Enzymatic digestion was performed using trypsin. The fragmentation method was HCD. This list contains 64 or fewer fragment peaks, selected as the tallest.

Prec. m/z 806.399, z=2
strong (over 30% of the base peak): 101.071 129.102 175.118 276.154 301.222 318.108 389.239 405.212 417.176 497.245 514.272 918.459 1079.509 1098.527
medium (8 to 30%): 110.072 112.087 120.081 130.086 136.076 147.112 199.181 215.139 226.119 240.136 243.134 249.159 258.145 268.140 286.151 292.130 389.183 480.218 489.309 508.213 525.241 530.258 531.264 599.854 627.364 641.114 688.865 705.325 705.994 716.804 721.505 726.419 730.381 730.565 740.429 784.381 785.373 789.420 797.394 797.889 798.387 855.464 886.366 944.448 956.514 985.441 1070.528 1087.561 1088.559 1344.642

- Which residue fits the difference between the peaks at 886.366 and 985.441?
  The difference is 99.075, which corresponds to valine (V), residue mass 99.068.

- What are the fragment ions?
  y1 (175.118) | y4 (514.272) | y5 (627.364) | y6 (726.419) | y7 (855.464) | y8 (956.514) | y9 (1087.561) | y12 (1344.642) | b2 (268.140) | b5 (525.241) | b8 (886.366) | b9 (985.441) | b10 (1098.527) | y2-NH3 (286.151) | y4-NH3 (497.245) | y9-NH3 (1070.528) | b5-NH3 (508.213) | parent-H2O^2+ (797.394) | parent-NH3^2+ (797.889) | Imm-Q (101.071) | Imm-R-NH3 (112.087) | parent-NH3^2+ isotope (798.387) | y9 isotope (1088.559)

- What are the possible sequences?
  #1 [Gln->pyro-Glu]-QRAGEMTEVLPNQR [99%]

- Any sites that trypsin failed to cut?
  The enzyme failed to cut after R2, giving a count of 1.

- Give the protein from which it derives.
  SEC14-like protein 2 (SEC14L2, O76054), residues 328 to 341.